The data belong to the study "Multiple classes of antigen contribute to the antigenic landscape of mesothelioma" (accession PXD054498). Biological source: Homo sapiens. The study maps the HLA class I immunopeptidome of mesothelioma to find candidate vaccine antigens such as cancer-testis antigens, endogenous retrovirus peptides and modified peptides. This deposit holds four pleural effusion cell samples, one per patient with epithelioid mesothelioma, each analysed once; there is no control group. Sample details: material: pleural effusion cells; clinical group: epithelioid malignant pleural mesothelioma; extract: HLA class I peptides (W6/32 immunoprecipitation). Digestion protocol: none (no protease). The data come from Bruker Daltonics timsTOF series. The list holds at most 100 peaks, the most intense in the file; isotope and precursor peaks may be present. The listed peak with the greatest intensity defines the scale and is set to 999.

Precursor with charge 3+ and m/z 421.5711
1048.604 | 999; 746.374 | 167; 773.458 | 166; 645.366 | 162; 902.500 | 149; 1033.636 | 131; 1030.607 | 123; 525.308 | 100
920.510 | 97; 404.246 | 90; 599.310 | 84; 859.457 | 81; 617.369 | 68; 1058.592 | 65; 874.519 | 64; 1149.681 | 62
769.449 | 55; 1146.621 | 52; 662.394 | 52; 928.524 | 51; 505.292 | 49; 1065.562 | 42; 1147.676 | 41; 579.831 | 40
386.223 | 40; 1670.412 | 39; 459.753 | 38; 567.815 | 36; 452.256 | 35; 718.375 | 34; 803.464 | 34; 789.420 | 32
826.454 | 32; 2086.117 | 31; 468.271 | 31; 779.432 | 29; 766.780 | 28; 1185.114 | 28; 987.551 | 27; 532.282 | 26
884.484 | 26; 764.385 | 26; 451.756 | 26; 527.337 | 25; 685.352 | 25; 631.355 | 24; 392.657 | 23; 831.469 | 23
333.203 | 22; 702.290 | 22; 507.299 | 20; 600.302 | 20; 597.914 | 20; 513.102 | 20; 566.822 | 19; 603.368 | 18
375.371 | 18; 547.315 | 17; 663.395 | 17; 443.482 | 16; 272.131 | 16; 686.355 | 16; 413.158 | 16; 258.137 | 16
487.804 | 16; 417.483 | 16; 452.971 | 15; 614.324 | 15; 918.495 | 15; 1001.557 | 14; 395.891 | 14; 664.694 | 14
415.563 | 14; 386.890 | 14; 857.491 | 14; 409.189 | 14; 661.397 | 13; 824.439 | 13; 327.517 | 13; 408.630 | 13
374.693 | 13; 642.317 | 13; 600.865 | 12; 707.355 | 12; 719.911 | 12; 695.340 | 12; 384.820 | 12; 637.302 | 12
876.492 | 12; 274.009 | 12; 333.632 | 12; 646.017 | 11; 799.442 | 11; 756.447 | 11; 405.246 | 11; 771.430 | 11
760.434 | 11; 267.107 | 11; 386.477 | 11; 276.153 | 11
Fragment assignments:
* 276.153 = y2
* 404.246 = y3
* 405.246 = y3 isotope
* 415.563 = precursor-H2O+++
* 459.753 = y7-NH3++
* 468.271 = y7++
* 532.282 = internal IRDF
* 599.310 = b5
* 718.375 = a6
* 746.374 = b6
* 779.432 = y6
* 831.469 = a7
* 859.457 = b7
* 918.495 = y7-NH3
* 987.551 = b8
* 1030.607 = y8-H2O
* 1048.604 = y8
* 1147.676 = y9
Candidate: DVIRDFLKEK
Match probability: 99%
Could also be: n/a
PTMs: none | Elemental formula: C57H95N15O17 | Calculated mass: 1261.7030 Da | Explained intensity: 41% | Backbone bonds with an ion: 8 of 9 | Residues whose order the peaks leave open: E9-K10